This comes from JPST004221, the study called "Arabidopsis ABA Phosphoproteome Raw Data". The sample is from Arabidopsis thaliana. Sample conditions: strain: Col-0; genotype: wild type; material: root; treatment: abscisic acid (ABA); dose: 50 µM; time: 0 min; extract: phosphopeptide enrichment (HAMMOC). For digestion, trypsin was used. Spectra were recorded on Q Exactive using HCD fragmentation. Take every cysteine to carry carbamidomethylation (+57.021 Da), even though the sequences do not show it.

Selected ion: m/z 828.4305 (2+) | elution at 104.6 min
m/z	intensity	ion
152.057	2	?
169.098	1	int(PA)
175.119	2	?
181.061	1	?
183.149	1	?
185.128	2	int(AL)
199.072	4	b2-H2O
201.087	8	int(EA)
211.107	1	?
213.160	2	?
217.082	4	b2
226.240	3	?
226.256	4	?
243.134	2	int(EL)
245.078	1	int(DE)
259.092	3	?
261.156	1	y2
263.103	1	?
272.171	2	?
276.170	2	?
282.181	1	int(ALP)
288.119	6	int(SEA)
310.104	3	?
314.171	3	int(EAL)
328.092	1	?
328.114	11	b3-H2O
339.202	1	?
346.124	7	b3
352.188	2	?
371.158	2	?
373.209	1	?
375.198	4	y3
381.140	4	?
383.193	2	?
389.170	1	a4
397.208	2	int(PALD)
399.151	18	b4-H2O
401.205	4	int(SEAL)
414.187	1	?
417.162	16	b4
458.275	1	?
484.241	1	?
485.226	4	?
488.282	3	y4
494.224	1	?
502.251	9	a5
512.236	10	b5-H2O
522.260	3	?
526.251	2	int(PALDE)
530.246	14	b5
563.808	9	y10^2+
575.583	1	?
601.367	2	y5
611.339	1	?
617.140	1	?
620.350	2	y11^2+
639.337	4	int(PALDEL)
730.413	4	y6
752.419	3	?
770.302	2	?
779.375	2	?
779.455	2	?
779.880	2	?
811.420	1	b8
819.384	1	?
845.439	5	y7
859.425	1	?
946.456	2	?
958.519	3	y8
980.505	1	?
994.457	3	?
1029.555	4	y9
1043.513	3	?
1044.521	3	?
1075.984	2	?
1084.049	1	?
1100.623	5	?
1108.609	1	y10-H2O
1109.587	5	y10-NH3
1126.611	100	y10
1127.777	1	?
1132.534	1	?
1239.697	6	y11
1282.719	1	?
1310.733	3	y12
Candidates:
1. ESEALPALDELLNNK - almost certain, 99%
Modifications: none
Elemental formula: C71H118N18O27
Calculated mass: 1654.8414 Da
Intensity explained: 76%
Bonds covered: 12 of 14
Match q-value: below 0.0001
Observed mass: 1654.846 Da
Order taken from the database: E1-S2, N14-K15